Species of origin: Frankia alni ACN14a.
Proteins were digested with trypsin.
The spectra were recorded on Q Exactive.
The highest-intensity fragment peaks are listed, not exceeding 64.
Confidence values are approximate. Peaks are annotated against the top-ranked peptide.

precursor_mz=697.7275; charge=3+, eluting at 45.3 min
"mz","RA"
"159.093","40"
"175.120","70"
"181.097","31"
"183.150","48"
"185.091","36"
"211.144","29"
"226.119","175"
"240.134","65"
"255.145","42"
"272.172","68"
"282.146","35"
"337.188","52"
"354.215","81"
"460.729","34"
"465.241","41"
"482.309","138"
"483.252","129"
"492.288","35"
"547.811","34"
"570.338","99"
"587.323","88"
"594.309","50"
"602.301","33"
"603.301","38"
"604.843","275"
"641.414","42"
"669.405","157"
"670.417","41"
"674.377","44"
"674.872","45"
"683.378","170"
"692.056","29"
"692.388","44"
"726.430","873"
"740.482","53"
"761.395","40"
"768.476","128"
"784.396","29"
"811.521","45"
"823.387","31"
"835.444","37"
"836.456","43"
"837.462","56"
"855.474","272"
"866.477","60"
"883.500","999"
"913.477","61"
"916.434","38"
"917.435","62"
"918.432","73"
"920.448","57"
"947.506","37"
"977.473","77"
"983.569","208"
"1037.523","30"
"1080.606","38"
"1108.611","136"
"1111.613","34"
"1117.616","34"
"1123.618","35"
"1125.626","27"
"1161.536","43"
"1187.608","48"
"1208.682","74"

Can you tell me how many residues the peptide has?
19 amino acid residues.

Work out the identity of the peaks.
{"y1": 175.120, "internal-PL-CO": 183.150, "internal-PL": 211.144, "internal-PQ": 226.119, "y2-NH3": 255.145, "y2": 272.172, "internal-PQK": 354.215, "y4": 482.309, "y8 2+": 492.288, "b6": 570.338, "y10 2+": 604.843, "a7": 641.414, "b7": 669.405, "b13-H2O 2+": 674.377, "b13-NH3 2+": 674.872, "b13 2+": 683.378, "precursor-NH3 3+": 692.056, "precursor-NH3 3+ M+1": 692.388, "y6": 726.430, "a8": 740.482, "b8": 768.476, "y7-H2O": 837.462, "y7": 855.474, "b9-NH3": 866.477, "b9": 883.500, "y8": 983.569, "b11": 1108.611, "y10": 1208.682}

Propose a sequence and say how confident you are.
1. RGLSVGVVDPQKEPFPLPR [0.99]